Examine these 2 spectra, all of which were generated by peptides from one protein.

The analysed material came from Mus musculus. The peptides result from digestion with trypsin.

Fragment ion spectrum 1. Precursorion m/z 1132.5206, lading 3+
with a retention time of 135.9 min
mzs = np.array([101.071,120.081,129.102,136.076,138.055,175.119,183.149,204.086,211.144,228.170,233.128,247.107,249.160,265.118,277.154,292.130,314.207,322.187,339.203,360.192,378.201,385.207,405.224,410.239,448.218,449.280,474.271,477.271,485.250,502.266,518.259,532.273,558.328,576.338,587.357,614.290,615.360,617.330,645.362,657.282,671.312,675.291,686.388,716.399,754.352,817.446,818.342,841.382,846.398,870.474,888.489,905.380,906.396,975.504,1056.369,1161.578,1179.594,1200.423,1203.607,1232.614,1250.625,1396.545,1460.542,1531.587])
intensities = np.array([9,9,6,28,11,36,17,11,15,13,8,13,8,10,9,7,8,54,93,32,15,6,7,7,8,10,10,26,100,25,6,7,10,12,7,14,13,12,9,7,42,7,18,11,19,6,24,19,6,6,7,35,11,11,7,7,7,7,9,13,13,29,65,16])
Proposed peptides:
1. YTIVVSATASDAAPLQYLAPYSGC(triox)SM(ox)GEYFR | 0.90
Interpreted peaks:
mz,ion
485.250,y3
339.203,internal PLQ
1460.542,y12
322.187,y2
671.312,y5
175.119,y1
905.380,y7
360.192,b3-H2O
1396.545,y12-CH4SO
136.076,Imm-Y
477.271,b4
502.266,internal PLQY
818.342,y6
754.352,y6-CH4SO
841.382,y7-CH4SO
686.388,internal PLQYLA
183.149,internal PL-CO
1531.587,y13
211.144,internal PL
378.201,b3
614.290,y4
1232.614,b13-H2O
247.107,b2-H2O
1250.625,b13
576.338,b5
975.504,b10-H2O
716.399,b7-H2O
265.118,b2
558.328,b5-H2O
120.081,Imm-F
101.071,Imm-Q
277.154,internal YL
645.362,b6-H2O
314.207,internal TIV
249.160,internal YL-CO
1056.369,y8
292.130,internal QY
888.489,b9-H2O
410.239,internal APLQ
1200.423,y10
1161.578,b12-H2O
1179.594,b12
817.446,b8-H2O

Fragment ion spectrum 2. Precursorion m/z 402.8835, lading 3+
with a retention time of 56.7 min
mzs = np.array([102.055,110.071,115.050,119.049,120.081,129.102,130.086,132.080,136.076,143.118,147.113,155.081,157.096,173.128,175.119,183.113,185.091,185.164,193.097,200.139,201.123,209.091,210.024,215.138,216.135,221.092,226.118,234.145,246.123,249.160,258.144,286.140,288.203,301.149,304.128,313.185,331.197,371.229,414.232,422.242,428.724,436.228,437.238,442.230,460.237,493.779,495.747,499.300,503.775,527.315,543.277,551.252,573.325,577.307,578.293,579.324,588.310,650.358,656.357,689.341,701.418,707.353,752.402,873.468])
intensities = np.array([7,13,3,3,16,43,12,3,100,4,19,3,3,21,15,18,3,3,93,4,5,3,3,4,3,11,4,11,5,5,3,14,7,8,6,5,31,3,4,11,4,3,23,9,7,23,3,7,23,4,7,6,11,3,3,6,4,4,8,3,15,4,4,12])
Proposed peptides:
1. GYLD(cam)KLEPSK | 0.85
2. GYLDK(cam)LEPSK | 0.05
Interpreted peaks for the first candidate:
mz,ion
136.076,Imm-Y
193.097,a2
129.102,y1-H2O
331.197,y3
437.238,y7++
493.779,y8++
147.113,y1
701.418,y6
286.140,internal LD(cam)
130.086,y1-NH3
873.468,y7
573.325,y5
221.092,b2
234.145,y2
442.230,y4-H2O
301.149,internal D(cam)K
543.277,internal D(cam)KLE
102.055,Imm-E
460.237,y4
313.185,y3-H2O
428.724,y7-NH3++
414.232,internal LD(cam)K
527.315,internal LD(cam)KL
185.091,internal PS
157.096,y3-H2O++
258.144,internal LD(cam)-CO
216.135,y2-H2O
371.229,internal KLE

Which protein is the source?
ATP synthase F(1) complex subunit alpha, mitochondrial (Atp5f1a, Q03265).

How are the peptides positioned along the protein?
YTIVVSATASDAAPLQYLAPYSGCSMGEYFR (271-301), GYLDKLEPSK (494-503).

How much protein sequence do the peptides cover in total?
Coverage = 41/553 residues = 7%.